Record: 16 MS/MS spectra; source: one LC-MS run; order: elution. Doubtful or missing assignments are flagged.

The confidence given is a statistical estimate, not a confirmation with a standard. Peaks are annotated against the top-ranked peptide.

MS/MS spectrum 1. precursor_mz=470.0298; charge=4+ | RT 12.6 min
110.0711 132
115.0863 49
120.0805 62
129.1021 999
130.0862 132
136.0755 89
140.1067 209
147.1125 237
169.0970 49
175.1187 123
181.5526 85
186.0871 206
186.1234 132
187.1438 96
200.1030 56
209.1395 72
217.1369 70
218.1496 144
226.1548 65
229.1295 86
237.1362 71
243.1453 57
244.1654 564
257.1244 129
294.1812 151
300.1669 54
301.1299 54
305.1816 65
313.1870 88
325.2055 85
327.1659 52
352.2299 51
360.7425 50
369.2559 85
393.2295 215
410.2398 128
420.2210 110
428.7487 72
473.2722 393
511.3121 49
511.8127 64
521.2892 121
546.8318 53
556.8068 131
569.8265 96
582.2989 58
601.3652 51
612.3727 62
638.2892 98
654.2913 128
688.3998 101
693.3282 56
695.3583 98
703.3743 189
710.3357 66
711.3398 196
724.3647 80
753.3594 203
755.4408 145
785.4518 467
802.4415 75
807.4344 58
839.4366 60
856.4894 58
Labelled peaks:
* 129.1021 = y1-H2O
* 785.4518 = y8
* 473.2722 = y5
* 147.1125 = y1
* 393.2295 = y8²⁺
* 186.0871 = int AGG
* 218.1496 = y2
* 130.0862 = y1-NH3
* 556.8068 = y13²⁺
* 257.1244 = int AGGA
* 410.2398 = int PSKP
* 521.2892 = y12²⁺
* 688.3998 = y7
* 313.1870 = int PSK
* 325.2055 = b5-NH3²⁺
* 428.7487 = y9²⁺
* 237.1362 = y5²⁺
* 305.1816 = y3
* 856.4894 = y9
* 200.1030 = int GAA
* 546.8318 = b11²⁺
* 327.1659 = int AAPS
* 601.3652 = y6
* 511.3121 = b10²⁺
Matches:
- K[Propionyl]KPQKVAGGAAPSKPASAK (prob. 60%)
- KKPQK[Propionyl]VAGGAAPSKPASAK (prob. 15%)
- KK[Propionyl]PQKVAGGAAPSKPASAK (prob. 15%)
Observed mass: 1876.090 Da

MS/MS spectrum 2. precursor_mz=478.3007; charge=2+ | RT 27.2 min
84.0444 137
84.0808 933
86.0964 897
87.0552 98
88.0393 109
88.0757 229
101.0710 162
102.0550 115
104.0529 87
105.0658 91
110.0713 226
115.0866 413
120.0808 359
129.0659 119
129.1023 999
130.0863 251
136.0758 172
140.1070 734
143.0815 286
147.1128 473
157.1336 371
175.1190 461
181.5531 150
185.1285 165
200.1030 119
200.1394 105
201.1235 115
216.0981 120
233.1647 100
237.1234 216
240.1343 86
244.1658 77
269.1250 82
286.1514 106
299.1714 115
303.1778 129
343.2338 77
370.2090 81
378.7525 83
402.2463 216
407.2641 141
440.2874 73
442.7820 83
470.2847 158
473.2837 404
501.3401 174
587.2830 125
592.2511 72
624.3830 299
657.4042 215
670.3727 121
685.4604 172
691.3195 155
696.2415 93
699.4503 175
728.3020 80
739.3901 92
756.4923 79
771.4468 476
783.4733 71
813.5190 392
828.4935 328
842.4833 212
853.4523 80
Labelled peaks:
* 129.1023 = y1-H2O
* 84.0808 = immonium K-NH3
* 147.1128 = y1
* 115.0866 = a2
* 813.5190 = y7
* 143.0815 = b2
* 130.0863 = y1-NH3
* 501.3401 = y4
* 685.4604 = y5
* 407.2641 = y7²⁺
* 200.1030 = b3
* 442.7820 = y8²⁺
* 378.7525 = y6²⁺
* 756.4923 = y6
* 343.2338 = y5²⁺
Matches:
- AAGAK[Propionyl]K[Propionyl]AVK (prob. 90%)
Molecular formula: C43H78N12O12; Precursor error: +0.7 ppm; Explained intensity: 33%; Cleavages seen: 6 of 8; Observed mass: 954.587 Da

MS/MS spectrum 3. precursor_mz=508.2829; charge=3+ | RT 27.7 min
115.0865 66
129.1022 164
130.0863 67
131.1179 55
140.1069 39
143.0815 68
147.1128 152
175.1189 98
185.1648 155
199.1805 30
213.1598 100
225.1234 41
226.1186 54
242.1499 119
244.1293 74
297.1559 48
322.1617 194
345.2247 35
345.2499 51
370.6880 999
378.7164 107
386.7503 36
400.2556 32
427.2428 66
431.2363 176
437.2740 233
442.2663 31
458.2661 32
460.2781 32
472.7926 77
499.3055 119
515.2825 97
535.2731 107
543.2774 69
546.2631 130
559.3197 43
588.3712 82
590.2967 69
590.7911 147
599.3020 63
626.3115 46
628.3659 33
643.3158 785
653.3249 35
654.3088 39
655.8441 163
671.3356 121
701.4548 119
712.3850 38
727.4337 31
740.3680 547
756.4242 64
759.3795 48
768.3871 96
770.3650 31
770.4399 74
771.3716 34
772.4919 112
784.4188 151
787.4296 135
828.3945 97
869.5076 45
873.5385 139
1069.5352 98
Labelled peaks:
* 437.2740 = b4-NH3
* 655.8441 = y11²⁺
* 185.1648 = a2
* 590.7911 = y10-NH3²⁺
* 535.2731 = y9²⁺
* 213.1598 = b2
* 175.1189 = y1
* 1069.5352 = y9
* 828.3945 = y7
* 590.2967 = y10-H2O²⁺
* 599.3020 = y10²⁺
* 712.3850 = y12²⁺
* 771.3716 = y6
Matches:
- VLLQGK[Propionyl]GDSEHKR (prob. 80%)
- something else (prob. 20%)
Observed mass: 1521.827 Da

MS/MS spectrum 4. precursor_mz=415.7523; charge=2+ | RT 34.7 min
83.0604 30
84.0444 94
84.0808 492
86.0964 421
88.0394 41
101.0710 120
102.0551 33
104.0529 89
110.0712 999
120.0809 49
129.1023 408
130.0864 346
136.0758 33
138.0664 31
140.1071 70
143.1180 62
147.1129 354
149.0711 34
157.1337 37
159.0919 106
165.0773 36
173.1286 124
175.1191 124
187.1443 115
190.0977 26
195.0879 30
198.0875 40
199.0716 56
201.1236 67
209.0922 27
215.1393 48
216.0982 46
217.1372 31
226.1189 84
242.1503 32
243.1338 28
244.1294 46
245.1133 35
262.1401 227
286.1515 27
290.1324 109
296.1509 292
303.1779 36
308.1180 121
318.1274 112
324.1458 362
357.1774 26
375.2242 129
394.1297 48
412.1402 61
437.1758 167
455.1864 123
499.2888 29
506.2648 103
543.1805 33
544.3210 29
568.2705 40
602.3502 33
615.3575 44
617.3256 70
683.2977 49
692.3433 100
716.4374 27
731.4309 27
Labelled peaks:
* 84.0808 = immonium K-NH3
* 86.0964 = immonium L/I
* 129.1023 = y1-H2O
* 147.1129 = y1
* 130.0864 = y1-NH3
* 375.2242 = y3
* 173.1286 = a2
* 84.0444 = immonium E-H2O
* 201.1236 = b2
* 102.0551 = immonium E
Matches:
- LSK[Propionyl]AVEK (prob. 85%)
- something else (prob. 15%)
Molecular formula: C37H67N9O12; Precursor error: -1.0 ppm; Explained intensity: 34%; Cleavages seen: 3 of 6; Observed mass: 829.490 Da

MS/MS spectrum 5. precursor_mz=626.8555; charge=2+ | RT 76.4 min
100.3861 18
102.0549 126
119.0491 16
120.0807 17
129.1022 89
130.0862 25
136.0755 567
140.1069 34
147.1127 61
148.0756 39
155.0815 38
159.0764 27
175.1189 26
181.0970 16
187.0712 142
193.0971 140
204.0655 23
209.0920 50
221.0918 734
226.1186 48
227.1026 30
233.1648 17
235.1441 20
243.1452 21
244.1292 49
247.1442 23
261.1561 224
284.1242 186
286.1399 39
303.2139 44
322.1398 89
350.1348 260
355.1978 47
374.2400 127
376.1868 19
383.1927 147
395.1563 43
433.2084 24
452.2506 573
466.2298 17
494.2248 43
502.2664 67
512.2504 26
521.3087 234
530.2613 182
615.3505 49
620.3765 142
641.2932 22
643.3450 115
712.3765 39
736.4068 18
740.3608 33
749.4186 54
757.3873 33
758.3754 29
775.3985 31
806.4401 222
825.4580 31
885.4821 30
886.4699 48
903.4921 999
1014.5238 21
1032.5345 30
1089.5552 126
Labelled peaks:
* 129.1022 = a2
* 244.1292 = b3
* 226.1186 = b3-H2O
* 303.2139 = y2
* 712.3765 = y5
* 825.4580 = y6
* 175.1189 = y1
* 120.0807 = immonium F
Matches:
- VGSK[Propionyl]LFFDKR (prob. 35%)
- GTFANIKLFNK (prob. 5%)
- something else (prob. 60%)
Observed mass: 1251.696 Da

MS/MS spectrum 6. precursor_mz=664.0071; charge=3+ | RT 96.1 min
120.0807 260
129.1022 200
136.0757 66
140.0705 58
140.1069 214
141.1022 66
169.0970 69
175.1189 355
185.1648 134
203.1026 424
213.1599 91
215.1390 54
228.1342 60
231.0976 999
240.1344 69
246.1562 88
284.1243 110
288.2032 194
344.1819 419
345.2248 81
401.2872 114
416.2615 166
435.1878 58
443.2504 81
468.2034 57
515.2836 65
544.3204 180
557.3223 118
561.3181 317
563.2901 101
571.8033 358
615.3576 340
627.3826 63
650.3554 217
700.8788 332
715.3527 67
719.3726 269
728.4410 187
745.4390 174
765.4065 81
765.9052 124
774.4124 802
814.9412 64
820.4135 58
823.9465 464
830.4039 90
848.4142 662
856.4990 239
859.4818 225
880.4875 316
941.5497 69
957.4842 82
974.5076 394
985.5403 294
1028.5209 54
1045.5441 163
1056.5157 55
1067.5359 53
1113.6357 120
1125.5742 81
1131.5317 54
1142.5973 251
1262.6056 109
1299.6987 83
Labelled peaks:
* 848.4142 = b8
* 974.5076 = y7
* 571.8033 = y9²⁺
* 175.1189 = y1
* 561.3181 = y4
* 719.3726 = b7
* 120.0807 = immonium F
* 1142.5973 = y9
* 859.4818 = y6
* 288.2032 = y2
* 745.4390 = y5
* 1045.5441 = y8
* 401.2872 = y3
* 284.1243 = int PAD
* 563.2901 = y9-NH3²⁺
* 830.4039 = b8-H2O
* 957.4842 = y7-NH3
* 1125.5742 = y9-NH3
* 169.0970 = b2-NH3
* 715.3527 = b13²⁺
* 515.2836 = b5
* 1131.5317 = b11
* 1028.5209 = y8-NH3
Matches:
- KGTVEGFEPADNK[Propionyl]C[Carbamidomethyl]LLR (prob. 90%)
Molecular formula: C86H140N24O28S; Precursor error: +0.3 ppm; Explained intensity: 37%; Cleavages seen: 11 of 16; Observed mass: 1988.999 Da

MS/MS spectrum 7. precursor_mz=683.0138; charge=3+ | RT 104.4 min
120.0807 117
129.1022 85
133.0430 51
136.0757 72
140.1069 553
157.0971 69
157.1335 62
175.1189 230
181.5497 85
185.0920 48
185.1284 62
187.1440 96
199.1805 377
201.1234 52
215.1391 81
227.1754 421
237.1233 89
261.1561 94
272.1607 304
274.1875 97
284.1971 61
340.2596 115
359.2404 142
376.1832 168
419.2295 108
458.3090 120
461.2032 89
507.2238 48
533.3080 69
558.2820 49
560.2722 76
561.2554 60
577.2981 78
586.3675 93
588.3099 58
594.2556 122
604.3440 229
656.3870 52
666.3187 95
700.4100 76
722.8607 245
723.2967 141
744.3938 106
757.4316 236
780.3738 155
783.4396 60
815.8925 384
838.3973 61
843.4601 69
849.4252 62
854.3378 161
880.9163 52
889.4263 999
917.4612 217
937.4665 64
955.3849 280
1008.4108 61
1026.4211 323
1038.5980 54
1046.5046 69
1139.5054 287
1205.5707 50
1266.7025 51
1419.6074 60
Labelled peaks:
* 757.4316 = y6
* 175.1189 = y1
* 917.4612 = y7
* 458.3090 = y3
* 120.0807 = immonium F
* 744.3938 = b6
* 274.1875 = y2
* 586.3675 = y4
* 461.2032 = b4
* 560.2722 = b5
* 700.4100 = y5
* 1046.5046 = y8
* 157.0971 = a2
* 843.4601 = b7
* 133.0430 = immonium C(cam)
* 185.0920 = b2
Matches:
- SPFEVK[Propionyl]VGTEC[Carbamidomethyl]GNQK[Propionyl]VR (prob. 90%)
Molecular formula: C88H143N25O29S; Precursor error: -0.4 ppm; Explained intensity: 19%; Cleavages seen: 13 of 16; Observed mass: 2046.020 Da

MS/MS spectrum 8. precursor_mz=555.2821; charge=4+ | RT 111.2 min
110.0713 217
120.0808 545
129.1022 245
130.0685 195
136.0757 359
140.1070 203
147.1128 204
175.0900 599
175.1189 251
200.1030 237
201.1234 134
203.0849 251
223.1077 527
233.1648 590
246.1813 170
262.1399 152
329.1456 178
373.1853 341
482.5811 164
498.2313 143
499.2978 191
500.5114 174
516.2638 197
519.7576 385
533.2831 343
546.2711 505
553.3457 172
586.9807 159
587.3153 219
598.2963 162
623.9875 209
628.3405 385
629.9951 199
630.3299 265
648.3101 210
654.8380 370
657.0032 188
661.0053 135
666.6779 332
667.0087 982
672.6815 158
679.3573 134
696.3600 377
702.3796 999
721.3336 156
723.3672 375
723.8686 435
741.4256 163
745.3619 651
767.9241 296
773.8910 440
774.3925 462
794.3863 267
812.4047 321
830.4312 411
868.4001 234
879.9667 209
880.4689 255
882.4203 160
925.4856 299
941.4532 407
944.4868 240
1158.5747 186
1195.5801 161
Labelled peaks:
* 745.3619 = y6
* 175.0900 = a2
* 774.3925 = y12²⁺ M+1
* 773.8910 = y12²⁺
* 723.8686 = y11²⁺ M+1
* 830.4312 = y13²⁺
* 696.3600 = y17³⁺
* 723.3672 = y11²⁺
* 654.8380 = y10²⁺
* 533.2831 = y4
* 373.1853 = y6²⁺
* 630.3299 = y15³⁺ M+1
* 880.4689 = y14²⁺ M+1
* 175.1189 = y1
* 203.0849 = b2
* 944.4868 = y15²⁺
* 587.3153 = y14³⁺ M+1
* 110.0713 = immonium H
* 648.3101 = y5
* 879.9667 = y14²⁺
* 629.9951 = y15³⁺
* 516.2638 = y12³⁺
* 329.1456 = int AQE
* 482.5811 = y11³⁺
* 598.2963 = y9²⁺
* 1195.5801 = y9
* 882.4203 = y7
* 586.9807 = y14³⁺
* 672.6815 = y16³⁺
Matches:
- MAQEVLTHLK[Propionyl]EHPDAWTR (prob. 85%)
- something else (prob. 15%)
Molecular formula: C98H152N28O29S; Precursor error: -0.4 ppm; Explained intensity: 44%; Cleavages seen: 14 of 17; Observed mass: 2217.099 Da

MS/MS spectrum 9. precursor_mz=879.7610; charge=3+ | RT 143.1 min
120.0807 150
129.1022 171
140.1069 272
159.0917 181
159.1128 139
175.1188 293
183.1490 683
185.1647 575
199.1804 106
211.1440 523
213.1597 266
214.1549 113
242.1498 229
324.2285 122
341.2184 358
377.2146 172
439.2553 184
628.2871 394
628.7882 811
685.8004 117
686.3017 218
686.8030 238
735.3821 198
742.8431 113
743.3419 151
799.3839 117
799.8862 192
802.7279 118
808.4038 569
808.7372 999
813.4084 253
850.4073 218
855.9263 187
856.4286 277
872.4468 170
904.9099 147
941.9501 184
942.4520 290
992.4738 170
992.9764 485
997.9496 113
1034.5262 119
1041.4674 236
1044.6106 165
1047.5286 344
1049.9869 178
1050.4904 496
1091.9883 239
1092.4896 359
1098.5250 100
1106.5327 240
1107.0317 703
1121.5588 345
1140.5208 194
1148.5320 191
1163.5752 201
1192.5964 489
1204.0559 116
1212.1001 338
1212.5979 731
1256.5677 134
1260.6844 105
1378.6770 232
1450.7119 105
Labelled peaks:
* 185.1647 = a2
* 1192.5964 = y10
* 992.9764 = b17-H2O²⁺
* 1092.4896 = y18²⁺ M+1
* 341.2184 = b3
* 1121.5588 = y9
* 175.1188 = y1
* 942.4520 = b16-H2O²⁺
* 213.1597 = b2
* 1091.9883 = y18²⁺
* 1041.4674 = y17²⁺
* 1378.6770 = y11
* 850.4073 = y7
* 735.3821 = y6
* 1148.5320 = y19²⁺
* 159.0917 = immonium W
* 904.9099 = y15²⁺
* 1034.5262 = y8
* 1204.0559 = y20-NH3²⁺
* 997.9496 = y16²⁺
Matches:
- VLQLTSWDEDAWASK[Propionyl]DTEAMKR picked at isotope +1 (prob. 90%)
Molecular formula: C115H178N30O39S; Explained intensity: 31%; Cleavages seen: 13 of 21; Observed mass: 2636.261 Da (M+1 peak)

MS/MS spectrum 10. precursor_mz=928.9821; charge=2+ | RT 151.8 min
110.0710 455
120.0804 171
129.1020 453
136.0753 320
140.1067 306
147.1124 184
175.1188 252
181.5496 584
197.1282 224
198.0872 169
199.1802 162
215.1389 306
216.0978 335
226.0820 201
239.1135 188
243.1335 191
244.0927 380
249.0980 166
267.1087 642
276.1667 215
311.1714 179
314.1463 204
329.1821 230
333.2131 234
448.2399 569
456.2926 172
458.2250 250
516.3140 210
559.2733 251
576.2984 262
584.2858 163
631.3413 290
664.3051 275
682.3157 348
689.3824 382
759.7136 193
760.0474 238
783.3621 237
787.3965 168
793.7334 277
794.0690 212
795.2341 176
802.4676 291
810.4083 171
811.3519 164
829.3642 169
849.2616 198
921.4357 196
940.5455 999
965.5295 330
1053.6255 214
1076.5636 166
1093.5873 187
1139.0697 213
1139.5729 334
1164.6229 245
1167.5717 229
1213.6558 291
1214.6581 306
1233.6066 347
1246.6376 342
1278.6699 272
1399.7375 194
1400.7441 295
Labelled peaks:
* 940.5455 = y8
* 129.1020 = y1-H2O
* 216.0978 = b2
* 1214.6581 = y10 M+1
* 1400.7441 = y11 M+1
* 1213.6558 = y10
* 631.3413 = y5
* 458.2250 = b4
* 329.1821 = b3
* 1053.6255 = y9
* 516.3140 = y4
* 1399.7375 = y11
* 147.1124 = y1
* 311.1714 = b3-H2O
* 198.0872 = b2-H2O
Matches:
- NTLEWC[Carbamidomethyl]LPVIDAK[Propionyl]NK (prob. 85%)
- something else (prob. 15%)
Molecular formula: C83H133N21O25S; Precursor error: -0.3 ppm; Explained intensity: 26%; Cleavages seen: 9 of 14; Observed mass: 1855.950 Da

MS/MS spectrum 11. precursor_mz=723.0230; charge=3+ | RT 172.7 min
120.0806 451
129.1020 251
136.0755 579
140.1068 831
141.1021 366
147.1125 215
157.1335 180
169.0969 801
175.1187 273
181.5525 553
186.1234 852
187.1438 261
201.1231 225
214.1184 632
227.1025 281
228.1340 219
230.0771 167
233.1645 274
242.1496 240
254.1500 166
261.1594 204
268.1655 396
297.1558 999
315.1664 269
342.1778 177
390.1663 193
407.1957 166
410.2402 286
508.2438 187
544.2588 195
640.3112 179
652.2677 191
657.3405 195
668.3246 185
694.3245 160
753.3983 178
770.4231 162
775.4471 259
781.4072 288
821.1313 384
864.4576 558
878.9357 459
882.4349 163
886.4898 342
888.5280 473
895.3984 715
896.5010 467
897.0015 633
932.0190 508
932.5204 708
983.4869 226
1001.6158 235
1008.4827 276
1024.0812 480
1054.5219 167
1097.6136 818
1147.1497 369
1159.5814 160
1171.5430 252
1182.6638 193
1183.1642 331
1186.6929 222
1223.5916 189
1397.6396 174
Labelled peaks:
* 895.3984 = y7
* 136.0755 = immonium Y
* 1008.4827 = y8
* 1171.5430 = y9
* 129.1020 = y1-H2O
* 147.1125 = y1
* 657.3405 = b6
* 544.2588 = b5
* 390.1663 = y3-NH3
* 508.2438 = y4
* 640.3112 = b6-NH3
* 753.3983 = b7-NH3
* 1397.6396 = y11
* 407.1957 = y3
* 770.4231 = b7
* 1159.5814 = b10
* 694.3245 = y5
Matches:
- GNMGK[Propionyl]ILPEYLSNWTMEK (prob. 85%)
- something else (prob. 15%)
Molecular formula: C97H151N23O29S2; Precursor error: -0.8 ppm; Explained intensity: 19%; Cleavages seen: 10 of 17; Observed mass: 2166.047 Da

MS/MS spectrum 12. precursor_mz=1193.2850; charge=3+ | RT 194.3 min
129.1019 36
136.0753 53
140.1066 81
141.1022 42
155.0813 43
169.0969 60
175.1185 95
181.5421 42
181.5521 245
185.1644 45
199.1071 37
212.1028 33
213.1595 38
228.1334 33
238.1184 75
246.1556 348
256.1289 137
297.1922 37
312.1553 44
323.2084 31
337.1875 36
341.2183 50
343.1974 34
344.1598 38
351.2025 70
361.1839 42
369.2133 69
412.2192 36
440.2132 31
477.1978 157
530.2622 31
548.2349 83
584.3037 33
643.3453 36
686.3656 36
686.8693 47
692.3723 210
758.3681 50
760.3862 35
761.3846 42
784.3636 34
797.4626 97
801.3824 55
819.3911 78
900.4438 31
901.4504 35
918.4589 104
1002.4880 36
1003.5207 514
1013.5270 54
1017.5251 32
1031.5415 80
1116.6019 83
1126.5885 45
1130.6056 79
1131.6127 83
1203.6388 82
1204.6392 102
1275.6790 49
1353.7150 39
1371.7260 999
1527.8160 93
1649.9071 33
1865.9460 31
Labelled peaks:
* 1371.7260 = y13
* 1003.5207 = y9
* 246.1556 = y2
* 692.3723 = y6
* 477.1978 = int PTYD
* 256.1289 = int PAS
* 1204.6392 = y11 M+1
* 175.1185 = y1
* 1527.8160 = y15
* 548.2349 = int PTYDA
* 1131.6127 = b10 M+1
* 1116.6019 = y10
* 1203.6388 = y11
* 1031.5415 = b9
* 1130.6056 = b10
* 238.1184 = int PAS-H2O
* 369.2133 = int PASL
* 169.0969 = int PA
* 1013.5270 = b9-H2O
* 136.0753 = immonium Y
* 686.8693 = y13²⁺ M+1
* 185.1644 = a2
* 312.1553 = int PVD
* 155.0813 = int GP
* 141.1022 = int PA-CO
* 361.1839 = y3
* 1353.7150 = y13-H2O
* 344.1598 = y3-NH3
* 213.1595 = b2
* 199.1071 = int PT
* 643.3453 = int PVDFAI
* 686.3656 = y13²⁺
* 760.3862 = b7
* 343.1974 = int ASK[Propionyl]
* 212.1028 = int GPG
* 530.2622 = int PVDFA
Matches:
- VLPTYDASK[Propionyl]VTASGPGLSSYGVPASLPVDFAIDAR (prob. 40%)
- something else (prob. 60%)
Observed mass: 3576.833 Da

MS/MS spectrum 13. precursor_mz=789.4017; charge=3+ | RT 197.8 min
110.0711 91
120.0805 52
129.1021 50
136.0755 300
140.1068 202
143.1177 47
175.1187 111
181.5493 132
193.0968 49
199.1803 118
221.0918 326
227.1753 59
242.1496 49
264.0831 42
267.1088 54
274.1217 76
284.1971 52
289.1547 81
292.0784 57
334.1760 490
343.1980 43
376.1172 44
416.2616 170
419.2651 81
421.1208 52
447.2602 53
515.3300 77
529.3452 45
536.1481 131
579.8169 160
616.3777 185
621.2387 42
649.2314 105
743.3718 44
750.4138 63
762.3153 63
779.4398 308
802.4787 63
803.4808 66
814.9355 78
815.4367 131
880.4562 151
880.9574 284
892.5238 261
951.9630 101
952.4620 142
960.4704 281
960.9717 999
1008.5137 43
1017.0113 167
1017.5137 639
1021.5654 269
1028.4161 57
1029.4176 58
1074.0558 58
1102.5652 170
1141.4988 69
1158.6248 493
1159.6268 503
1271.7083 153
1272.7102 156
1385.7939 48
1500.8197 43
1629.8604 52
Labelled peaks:
* 1159.6268 = y9 M+1
* 1158.6248 = y9
* 334.1760 = b3
* 221.0918 = b2
* 779.4398 = y6
* 136.0755 = immonium Y
* 880.9574 = y14²⁺ M+1
* 960.4704 = y15²⁺
* 1021.5654 = y8
* 892.5238 = y7
* 616.3777 = y5
* 416.2616 = y3
* 1017.0113 = y16²⁺
* 579.8169 = y9²⁺
* 1272.7102 = y10 M+1
* 1271.7083 = y10
* 880.4562 = y14²⁺
* 952.4620 = y15-NH3²⁺ M+1
* 815.4367 = y13²⁺ M+1
* 536.1481 = int C[Carbamidomethyl]MED
* 199.1803 = int II-CO
* 175.1187 = y1
* 951.9630 = y15-NH3²⁺
* 110.0711 = immonium H
* 419.2651 = a4
* 814.9355 = y13²⁺
* 515.3300 = y4
* 274.1217 = int IC[Carbamidomethyl]
* 750.4138 = y12²⁺
* 227.1753 = int II
* 292.0784 = int C[Carbamidomethyl]M
* 267.1088 = int HE
* 447.2602 = b4
* 284.1971 = int GII
* 421.1208 = int C[Carbamidomethyl]ME
* 242.1496 = int GK[Propionyl]
* 193.0968 = a2
* 376.1172 = int MED
* 264.0831 = int C[Carbamidomethyl]M-CO
Matches:
- YGIIC[Carbamidomethyl]MEDLIHEIYTVGK[Propionyl]R (prob. 85%)
- something else (prob. 15%)
Molecular formula: C106H168N26O31S2; Precursor error: +0.9 ppm; Explained intensity: 66%; Cleavages seen: 15 of 18; Observed mass: 2365.183 Da

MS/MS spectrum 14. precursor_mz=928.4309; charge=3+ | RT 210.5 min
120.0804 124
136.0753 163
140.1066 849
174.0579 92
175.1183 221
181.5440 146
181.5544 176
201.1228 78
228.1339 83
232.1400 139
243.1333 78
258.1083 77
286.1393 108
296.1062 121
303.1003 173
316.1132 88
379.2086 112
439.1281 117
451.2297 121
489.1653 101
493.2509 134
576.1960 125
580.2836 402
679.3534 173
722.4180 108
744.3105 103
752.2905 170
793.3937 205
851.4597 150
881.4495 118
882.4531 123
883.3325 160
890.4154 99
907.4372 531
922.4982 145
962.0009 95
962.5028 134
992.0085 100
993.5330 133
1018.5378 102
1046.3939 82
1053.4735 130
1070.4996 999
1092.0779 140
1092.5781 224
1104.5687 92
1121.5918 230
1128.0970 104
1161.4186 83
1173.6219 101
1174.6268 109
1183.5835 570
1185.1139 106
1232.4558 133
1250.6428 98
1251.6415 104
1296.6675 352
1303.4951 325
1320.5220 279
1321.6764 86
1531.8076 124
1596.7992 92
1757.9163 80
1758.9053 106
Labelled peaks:
* 1070.4996 = y9
* 1183.5835 = y10
* 907.4372 = y8
* 580.2836 = y5
* 1296.6675 = y11
* 1303.4951 = b10
* 175.1183 = y1
* 793.3937 = y7
* 679.3534 = y6
* 752.2905 = b5
* 136.0753 = immonium Y
* 883.3325 = b6
* 232.1400 = y2
* 493.2509 = y4
* 1232.4558 = b9
* 1053.4735 = y9-NH3
* 120.0804 = immonium F
* 296.1062 = a2
* 439.1281 = b3
* 379.2086 = y3
* 744.3105 = b11²⁺
* 890.4154 = y8-NH3
* 1161.4186 = b8
* 1046.3939 = b7
* 258.1083 = int DAA
Matches:
- C[Carbamidomethyl]YDEK[Propionyl]MYDAAK[Propionyl]LLYNNVSNFGR (prob. 90%)
Molecular formula: C123H183N31O39S2; Precursor error: -0.8 ppm; Explained intensity: 51%; Cleavages seen: 18 of 21; Observed mass: 2782.271 Da

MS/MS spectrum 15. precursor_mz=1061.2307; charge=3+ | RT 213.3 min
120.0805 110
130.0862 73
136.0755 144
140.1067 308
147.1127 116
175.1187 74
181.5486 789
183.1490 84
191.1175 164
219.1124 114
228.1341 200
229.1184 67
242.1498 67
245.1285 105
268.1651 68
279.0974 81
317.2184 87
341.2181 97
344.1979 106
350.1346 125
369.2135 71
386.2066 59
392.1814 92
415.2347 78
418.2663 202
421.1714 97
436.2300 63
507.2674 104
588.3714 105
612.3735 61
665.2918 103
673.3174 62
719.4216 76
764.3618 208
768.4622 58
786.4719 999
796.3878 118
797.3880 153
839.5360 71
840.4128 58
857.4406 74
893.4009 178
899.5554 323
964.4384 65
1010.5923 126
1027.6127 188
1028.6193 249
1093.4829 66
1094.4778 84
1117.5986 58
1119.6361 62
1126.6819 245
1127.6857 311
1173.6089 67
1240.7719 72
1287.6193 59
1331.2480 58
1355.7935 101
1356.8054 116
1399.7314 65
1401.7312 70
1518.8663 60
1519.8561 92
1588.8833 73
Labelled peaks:
* 786.4719 = y8
* 899.5554 = y9
* 1127.6857 = y11 M+1
* 1028.6193 = y10 M+1
* 1126.6819 = y11
* 764.3618 = b7
* 418.2663 = y4
* 228.1341 = int NL
* 1027.6127 = y10
* 893.4009 = b8
* 191.1175 = a2
* 136.0755 = immonium Y
* 1010.5923 = y10-NH3
* 350.1346 = int FSD
* 796.3878 = b14²⁺
* 147.1127 = y1
* 219.1124 = b2
* 120.0805 = immonium F
* 344.1979 = int PFV
* 588.3714 = y6
* 245.1285 = int PF
* 665.2918 = b6
* 421.1714 = b4
* 341.2181 = int IVQ
* 392.1814 = int YDI
* 317.2184 = y3
* 1094.4778 = b10 M+1
* 279.0974 = int YD
* 130.0862 = y1-NH3
* 1588.8833 = y15
* 369.2135 = int LPTG
* 229.1184 = int VE
* 242.1498 = int QL
* 1093.4829 = b10
* 964.4384 = b9
* 673.3174 = int PFVEAE
* 768.4622 = y8-H2O
Matches:
- AFSDPFVEAEK[Propionyl]SNLAYDIVQLPTGLTGIK picked at isotope +2 (prob. 90%)
Molecular formula: C146H227N33O46; Explained intensity: 65%; Cleavages seen: 16 of 28; Observed mass: 3180.670 Da (M+2 peak)

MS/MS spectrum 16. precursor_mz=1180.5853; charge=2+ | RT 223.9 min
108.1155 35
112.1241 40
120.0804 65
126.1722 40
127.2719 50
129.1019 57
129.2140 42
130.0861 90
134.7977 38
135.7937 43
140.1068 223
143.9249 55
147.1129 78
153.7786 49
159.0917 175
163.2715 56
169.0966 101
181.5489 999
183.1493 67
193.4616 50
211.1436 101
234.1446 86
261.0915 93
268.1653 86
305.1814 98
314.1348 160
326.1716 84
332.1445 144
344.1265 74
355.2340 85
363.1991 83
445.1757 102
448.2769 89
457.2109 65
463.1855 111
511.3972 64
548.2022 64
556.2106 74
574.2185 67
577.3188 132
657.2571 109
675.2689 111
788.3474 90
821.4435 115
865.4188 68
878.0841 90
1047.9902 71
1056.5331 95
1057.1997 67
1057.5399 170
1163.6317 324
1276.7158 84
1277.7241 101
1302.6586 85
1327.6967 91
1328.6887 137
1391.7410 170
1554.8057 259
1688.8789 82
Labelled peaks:
* 1163.6317 = y10
* 1554.8057 = y13
* 1391.7410 = y12
* 314.1348 = b3-H2O
* 332.1445 = b3
* 577.3188 = y5
* 821.4435 = y7
* 675.2689 = b6-H2O
* 463.1855 = b4
* 445.1757 = b4-H2O
* 1277.7241 = y11 M+1
* 788.3474 = b7-H2O
* 130.0861 = y1-NH3
* 448.2769 = y4
* 1276.7158 = y11
* 147.1129 = y1
* 574.2185 = b5-H2O
* 129.1019 = y1-H2O
Matches:
- TTEMETIYDLGTK[Propionyl]MIESLTK (prob. 90%)
Molecular formula: C102H170N22O37S2; Precursor error: +0.9 ppm; Explained intensity: 35%; Cleavages seen: 10 of 19; Observed mass: 2359.156 Da

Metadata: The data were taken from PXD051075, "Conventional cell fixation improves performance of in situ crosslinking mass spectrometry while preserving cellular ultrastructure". Species in the dataset: Escherichia coli and Homo sapiens. The sample: strain: A549; material: cells; treatment: 4% formaldehyde fixation; dose: 1 mM labeling reagent; time: 30 min labeling; medium: Ham's F-12K with 10% FBS. Protease used: trypsin. Setup: Orbitrap Eclipse, HCD.